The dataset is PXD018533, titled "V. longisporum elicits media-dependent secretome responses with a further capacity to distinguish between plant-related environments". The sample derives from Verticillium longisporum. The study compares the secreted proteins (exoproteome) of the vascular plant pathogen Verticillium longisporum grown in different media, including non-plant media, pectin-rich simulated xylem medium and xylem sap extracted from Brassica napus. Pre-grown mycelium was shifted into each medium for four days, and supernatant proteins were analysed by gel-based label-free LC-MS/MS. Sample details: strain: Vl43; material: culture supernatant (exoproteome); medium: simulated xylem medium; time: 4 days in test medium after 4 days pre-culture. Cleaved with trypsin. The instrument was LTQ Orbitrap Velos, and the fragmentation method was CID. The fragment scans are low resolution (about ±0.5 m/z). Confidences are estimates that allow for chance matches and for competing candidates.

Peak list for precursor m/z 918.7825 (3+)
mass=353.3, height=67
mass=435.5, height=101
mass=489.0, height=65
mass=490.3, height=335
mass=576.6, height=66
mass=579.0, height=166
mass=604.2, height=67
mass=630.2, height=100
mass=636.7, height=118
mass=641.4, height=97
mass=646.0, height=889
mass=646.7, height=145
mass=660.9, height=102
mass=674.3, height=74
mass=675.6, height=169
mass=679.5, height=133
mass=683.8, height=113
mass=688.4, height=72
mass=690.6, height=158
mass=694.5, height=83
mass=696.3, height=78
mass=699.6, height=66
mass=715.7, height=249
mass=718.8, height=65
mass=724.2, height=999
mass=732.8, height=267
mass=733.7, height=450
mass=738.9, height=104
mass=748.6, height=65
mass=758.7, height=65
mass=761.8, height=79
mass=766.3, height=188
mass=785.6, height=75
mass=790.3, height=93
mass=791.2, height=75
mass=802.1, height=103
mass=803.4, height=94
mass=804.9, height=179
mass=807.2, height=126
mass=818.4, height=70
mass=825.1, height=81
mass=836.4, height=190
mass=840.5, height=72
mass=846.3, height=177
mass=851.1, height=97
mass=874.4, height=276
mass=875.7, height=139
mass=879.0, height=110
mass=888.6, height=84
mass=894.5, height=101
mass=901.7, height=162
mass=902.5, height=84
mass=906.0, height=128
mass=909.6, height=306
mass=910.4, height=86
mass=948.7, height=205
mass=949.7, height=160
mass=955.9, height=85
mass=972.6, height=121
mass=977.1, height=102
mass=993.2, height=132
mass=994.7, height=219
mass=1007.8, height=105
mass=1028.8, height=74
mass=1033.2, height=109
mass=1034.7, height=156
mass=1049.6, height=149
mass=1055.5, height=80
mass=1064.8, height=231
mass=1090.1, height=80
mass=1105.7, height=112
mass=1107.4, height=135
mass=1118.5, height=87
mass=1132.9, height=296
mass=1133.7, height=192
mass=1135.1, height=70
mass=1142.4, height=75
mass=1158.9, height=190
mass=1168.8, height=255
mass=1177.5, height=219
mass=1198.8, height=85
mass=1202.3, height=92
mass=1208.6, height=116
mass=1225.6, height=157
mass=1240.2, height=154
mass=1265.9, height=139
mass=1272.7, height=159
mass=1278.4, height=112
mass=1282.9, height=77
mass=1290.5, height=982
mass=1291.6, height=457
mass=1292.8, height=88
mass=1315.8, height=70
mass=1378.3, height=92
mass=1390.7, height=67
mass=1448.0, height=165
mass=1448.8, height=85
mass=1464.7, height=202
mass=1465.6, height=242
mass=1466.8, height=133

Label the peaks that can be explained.
  490.3 y4
  646.0 y11 2+
  674.3 b13-H2O 2+
  724.2 b14-H2O 2+ or b14-NH3 2+
  732.8 b14 2+
  748.6 y6-H2O
  766.3 y6
  846.3 b16 2+
  874.4 b17 2+
  894.5 y7
  1007.8 y8
  1064.8 y9
  1118.5 b11-NH3
  1142.4 y20 2+
  1272.7 y11-H2O
  1278.4 y23 2+
  1290.5 y11 or b24 2+
  1464.7 b14

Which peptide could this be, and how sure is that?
{"QAGTNWPGHGEVMVPEGLQYLSVER": "99%"}

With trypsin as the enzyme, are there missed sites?
Zero.

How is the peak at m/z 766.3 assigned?
m/z 766.3: y6, the last 6 residues (YLSVER), charge 1+.